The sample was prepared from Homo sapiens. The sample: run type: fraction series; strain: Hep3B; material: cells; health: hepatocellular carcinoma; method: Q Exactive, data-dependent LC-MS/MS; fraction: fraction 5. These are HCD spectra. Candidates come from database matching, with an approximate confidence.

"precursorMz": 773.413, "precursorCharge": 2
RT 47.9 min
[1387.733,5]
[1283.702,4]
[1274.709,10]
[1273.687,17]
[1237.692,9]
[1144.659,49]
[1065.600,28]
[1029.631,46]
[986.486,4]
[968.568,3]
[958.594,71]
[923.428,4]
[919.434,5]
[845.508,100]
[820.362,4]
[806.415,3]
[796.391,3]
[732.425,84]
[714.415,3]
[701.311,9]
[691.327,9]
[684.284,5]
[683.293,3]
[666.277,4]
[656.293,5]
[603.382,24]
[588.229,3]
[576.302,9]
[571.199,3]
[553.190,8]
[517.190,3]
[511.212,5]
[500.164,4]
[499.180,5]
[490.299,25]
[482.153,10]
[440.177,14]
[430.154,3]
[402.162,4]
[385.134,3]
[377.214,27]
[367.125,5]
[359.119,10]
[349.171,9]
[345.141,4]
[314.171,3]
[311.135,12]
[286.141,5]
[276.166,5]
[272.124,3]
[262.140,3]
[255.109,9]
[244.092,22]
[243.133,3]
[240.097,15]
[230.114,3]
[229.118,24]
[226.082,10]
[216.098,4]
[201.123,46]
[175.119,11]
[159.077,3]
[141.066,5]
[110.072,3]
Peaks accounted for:
y1 +R: 175.119
y2 +T: 276.166
y3 +T: 377.214
y4 +L: 490.299
y5 +I: 603.382
y6 +E: 732.425
y7 +I: 845.508
y8 +L: 958.594
y9 +A: 1029.631
y10 +D: 1144.659
y12 +NE: 1387.733
b2 +GT: 159.077
b4 +NE: 402.162
b5 +D: 517.190
b6 +A: 588.229
b7 +L: 701.311
y6-H2O: 714.415
b2-H2O: 141.066
b3-H2O: 255.109
b4-NH3: 385.134
b5-H2O: 499.180
b5-NH3: 500.164
b6-NH3: 571.199
b7-H2O: 683.293
b7-NH3: 684.284
b8-H2O: 796.391
internal TN: 216.098
internal NE-H2O: 226.082
internal IE: 243.133
internal NE: 244.092
internal TNE: 345.141
internal NED: 359.119
internal NEDA: 430.154
Potential peptides:
1) GTNEDALIEILTTR - confident
Elemental formula: C65H112N18O25 | Explained intensity: 66% | Protein's organism: Homo sapiens | Stretches of unproven order: G1-T2, N3-E4